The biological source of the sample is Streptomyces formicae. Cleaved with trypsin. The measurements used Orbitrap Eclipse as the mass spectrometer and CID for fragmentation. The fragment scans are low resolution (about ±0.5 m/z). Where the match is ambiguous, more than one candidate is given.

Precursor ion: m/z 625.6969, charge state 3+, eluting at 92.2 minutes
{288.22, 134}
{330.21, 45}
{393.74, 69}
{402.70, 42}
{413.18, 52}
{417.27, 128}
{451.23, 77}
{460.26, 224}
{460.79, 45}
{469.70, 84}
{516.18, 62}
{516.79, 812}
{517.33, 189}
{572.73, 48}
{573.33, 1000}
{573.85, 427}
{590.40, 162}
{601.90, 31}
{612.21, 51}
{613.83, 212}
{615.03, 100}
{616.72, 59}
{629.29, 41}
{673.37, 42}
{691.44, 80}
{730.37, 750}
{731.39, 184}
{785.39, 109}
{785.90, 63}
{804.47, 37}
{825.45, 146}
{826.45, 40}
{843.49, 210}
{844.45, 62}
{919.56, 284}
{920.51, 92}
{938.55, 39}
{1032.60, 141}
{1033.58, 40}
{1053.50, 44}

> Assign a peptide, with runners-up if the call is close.
[TMTpro]-TIATLDLLTPDEIR (prob. 0.99)

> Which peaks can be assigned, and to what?
288.22: y2 | 417.27: y3 | 460.26: b6 2+ | 469.70: y8-H2O 2+ | 516.79: b7 2+ | 573.33: b8 2+ | 590.40: b3 | 629.29: y5 | 673.37: b4-H2O | 691.44: b4 | 730.37: y6 | 731.39: y6 M+1 | 785.39: b12-H2O 2+ | 804.47: b5 | 825.45: y7-H2O | 843.49: y7 | 844.45: y7 M+1 | 919.56: b6 | 920.51: b6 M+1 | 938.55: y8-H2O | 1032.60: b7 | 1033.58: b7 M+1

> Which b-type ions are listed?
b3, b4, b5, b6, b7 and b8.

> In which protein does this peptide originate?
Siderophore biosynthesis non-ribosomal peptide synthetase modules (KY5_3423, A0A291Q9R1), residues 438 to 451.